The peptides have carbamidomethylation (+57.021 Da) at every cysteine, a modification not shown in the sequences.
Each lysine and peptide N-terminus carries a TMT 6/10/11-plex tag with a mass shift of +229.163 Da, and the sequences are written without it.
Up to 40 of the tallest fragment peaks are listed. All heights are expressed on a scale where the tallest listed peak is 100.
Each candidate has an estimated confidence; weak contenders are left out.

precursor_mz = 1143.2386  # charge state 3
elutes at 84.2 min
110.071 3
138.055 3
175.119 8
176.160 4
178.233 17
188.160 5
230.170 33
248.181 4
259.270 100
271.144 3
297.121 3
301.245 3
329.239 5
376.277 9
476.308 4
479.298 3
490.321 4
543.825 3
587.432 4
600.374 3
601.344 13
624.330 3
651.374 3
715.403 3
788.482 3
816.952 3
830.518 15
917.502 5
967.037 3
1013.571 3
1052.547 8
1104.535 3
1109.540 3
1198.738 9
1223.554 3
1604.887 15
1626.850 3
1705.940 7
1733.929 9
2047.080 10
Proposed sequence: KQN[Deamidated]QQSAGQQGQFGTEFASETDAQQVR
Estimated confidence: 75%
Other contenders: KQ[Deamidated]NQQSAGQQGQFGTEFASETDAQQVR 10%; KQNQQ[Deamidated]SAGQQGQFGTEFASETDAQQVR 5%
Organism: Bacillus subtilis
Marked peaks for the first candidate:
110.071 3 (unassigned)
138.055 3 (unassigned)
175.119 8 (y1)
176.160 4 (unassigned)
178.233 17 (unassigned)
188.160 5 (unassigned)
230.170 33 (cleaved tag)
248.181 4 (unassigned)
259.270 100 (unassigned)
271.144 3 (unassigned)
297.121 3 (unassigned)
301.245 3 (unassigned)
329.239 5 (unassigned)
376.277 9 (unassigned)
476.308 4 (unassigned)
479.298 3 (unassigned)
490.321 4 (unassigned)
543.825 3 (b5++)
587.432 4 (b1)
600.374 3 (unassigned)
601.344 13 (y5)
624.330 3 (unassigned)
651.374 3 (b8++)
715.403 3 (b9++)
788.482 3 (unassigned)
816.952 3 (unassigned)
830.518 15 (b3)
917.502 5 (unassigned)
967.037 3 (unassigned)
1013.571 3 (unassigned)
1052.547 8 (unassigned)
1104.535 3 (y10)
1109.540 3 (unassigned)
1198.738 9 (unassigned)
1223.554 3 (unassigned)
1604.887 15 (unassigned)
1626.850 3 (unassigned)
1705.940 7 (unassigned)
1733.929 9 (unassigned)
2047.080 10 (unassigned)

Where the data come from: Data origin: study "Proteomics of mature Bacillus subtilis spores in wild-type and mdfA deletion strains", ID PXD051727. Taxon: Bacillus subtilis PY79. Recorded for this sample: strain: PY79; material: mature spores; extract: high pH reversed-phase peptide fraction; fraction: 3. The protease used was trypsin. Data were collected on Orbitrap Fusion.